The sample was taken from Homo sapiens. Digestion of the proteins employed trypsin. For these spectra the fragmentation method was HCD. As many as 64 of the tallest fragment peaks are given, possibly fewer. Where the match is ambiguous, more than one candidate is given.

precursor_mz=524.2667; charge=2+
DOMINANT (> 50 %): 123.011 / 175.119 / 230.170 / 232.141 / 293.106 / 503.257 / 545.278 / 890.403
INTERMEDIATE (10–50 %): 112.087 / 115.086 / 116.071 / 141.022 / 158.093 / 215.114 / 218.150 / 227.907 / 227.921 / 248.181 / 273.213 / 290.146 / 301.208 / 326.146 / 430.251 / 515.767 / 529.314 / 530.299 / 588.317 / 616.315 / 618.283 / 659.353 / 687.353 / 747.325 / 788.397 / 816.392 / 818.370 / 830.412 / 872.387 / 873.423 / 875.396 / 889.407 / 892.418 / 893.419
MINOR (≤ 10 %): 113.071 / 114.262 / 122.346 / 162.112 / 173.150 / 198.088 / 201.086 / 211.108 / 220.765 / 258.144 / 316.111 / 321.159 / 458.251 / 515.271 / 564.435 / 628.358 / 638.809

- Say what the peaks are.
  175.119 -> y1 | 232.141 -> y2 | 503.257 -> y5 | 618.283 -> y6 | 747.325 -> y7 | 301.208 -> b1 | 430.251 -> b2 | 545.278 -> b3 | 616.315 -> b4 | 687.353 -> b5 | 816.392 -> b6 | 873.423 -> b7 | 158.093 -> y1-NH3 | 215.114 -> y2-NH3 | 273.213 -> a1 | 588.317 -> a4 | 659.353 -> a5 | 788.397 -> a6 | 201.086 -> internal AE | 112.087 -> R-NH3 immonium | 230.170 -> intact tag

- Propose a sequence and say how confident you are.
  [TMT6plex]-AEDAAEGR
Assignment confidence: high

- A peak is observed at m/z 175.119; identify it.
  mz=175.119; ion=y1; description=the last residue (R), charge 1+